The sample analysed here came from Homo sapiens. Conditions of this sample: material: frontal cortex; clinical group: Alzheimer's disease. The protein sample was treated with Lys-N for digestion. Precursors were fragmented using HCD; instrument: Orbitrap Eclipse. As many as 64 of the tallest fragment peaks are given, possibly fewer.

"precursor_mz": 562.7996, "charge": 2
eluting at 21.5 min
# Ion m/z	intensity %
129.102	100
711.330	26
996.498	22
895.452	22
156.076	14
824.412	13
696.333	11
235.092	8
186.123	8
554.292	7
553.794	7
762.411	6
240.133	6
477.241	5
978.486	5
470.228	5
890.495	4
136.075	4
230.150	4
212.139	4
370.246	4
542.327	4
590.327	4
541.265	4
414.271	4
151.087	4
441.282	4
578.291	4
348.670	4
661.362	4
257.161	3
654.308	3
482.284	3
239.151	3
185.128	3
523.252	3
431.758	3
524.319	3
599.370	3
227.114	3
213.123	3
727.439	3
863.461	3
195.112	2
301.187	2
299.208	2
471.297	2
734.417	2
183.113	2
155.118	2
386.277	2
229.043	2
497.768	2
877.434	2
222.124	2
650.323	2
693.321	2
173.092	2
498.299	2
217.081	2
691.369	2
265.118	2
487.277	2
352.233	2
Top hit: KTAIGKAGYTD
Estimated probability: 0.98
Modified residues: none; Molecular formula: C49H81N13O17; Calculated mass: 1123.5873 Da; Precursor error: -2.4 ppm; Matched intensity: 40%; Bonds covered: 7 of 10; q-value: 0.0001; Protein: Alpha-enolase (ENO1, P06733); Location: 228-238; Protein's organism: Homo sapiens; Precursor neutral mass: 1123.585 Da
Interpreted peaks:
  711.330 y7
  996.498 y10
  895.452 y9
  824.412 y8
  235.092 y2
  554.292 p-NH3++
  553.794 p-H2O++
  978.486 y10-H2O
  136.075 Y immonium
  230.150 b2
  212.139 b2-H2O
  370.246 internal-AIGK
  414.271 b4
  257.161 internal-GKA
  654.308 y6
  213.123 b2-NH3
  727.439 b8
  301.187 b3
  299.208 internal-IGK
  471.297 b5
  386.277 a4
  877.434 y9-H2O
  693.321 y7-H2O
  217.081 y2-H2O
  487.277 b10-H2O++